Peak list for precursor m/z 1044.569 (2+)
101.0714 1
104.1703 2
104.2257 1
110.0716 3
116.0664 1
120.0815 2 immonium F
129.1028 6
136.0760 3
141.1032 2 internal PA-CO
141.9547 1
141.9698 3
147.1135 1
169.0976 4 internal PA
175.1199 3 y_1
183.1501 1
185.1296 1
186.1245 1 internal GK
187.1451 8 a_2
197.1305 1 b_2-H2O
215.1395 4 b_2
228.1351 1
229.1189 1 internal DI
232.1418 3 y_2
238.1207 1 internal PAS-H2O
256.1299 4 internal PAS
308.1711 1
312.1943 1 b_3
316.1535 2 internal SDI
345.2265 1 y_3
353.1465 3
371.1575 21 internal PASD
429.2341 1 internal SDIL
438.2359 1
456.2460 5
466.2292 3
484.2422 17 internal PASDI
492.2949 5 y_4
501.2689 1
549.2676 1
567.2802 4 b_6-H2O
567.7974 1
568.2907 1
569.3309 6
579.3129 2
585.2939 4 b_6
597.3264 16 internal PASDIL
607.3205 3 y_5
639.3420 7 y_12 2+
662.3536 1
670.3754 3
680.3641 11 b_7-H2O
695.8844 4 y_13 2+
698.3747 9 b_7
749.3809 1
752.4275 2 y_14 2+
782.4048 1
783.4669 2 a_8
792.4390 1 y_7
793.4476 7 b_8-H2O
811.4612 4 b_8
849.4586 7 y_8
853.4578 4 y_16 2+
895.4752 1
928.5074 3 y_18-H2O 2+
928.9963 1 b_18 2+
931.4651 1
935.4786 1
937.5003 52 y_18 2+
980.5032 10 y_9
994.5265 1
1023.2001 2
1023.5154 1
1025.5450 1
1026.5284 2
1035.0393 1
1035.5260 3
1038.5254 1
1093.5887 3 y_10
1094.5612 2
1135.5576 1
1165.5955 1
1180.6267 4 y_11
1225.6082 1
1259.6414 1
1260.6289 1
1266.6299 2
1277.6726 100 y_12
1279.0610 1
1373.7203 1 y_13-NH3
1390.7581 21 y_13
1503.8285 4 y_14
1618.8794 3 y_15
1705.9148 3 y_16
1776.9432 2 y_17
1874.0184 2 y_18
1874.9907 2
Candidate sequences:
  TLPASDILPSIMGGKDFIGR | 99%
Mods: none | Bond coverage: 17 of 19 | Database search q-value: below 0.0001 | Residues the ladder does not order: T1-L2, G14-K15

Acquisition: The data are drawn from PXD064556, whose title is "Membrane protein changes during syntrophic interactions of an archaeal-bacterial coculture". Species in the dataset: Nitratidesulfovibrio vulgaris str. Hildenborough and Methanococcus maripaludis S2. Recorded for this sample: material: whole cells; medium: CCMA medium, anaerobic, 37 °C; time: stationary phase. Digestion of the proteins employed trypsin. Measured on Orbitrap Exploris 480 (HCD).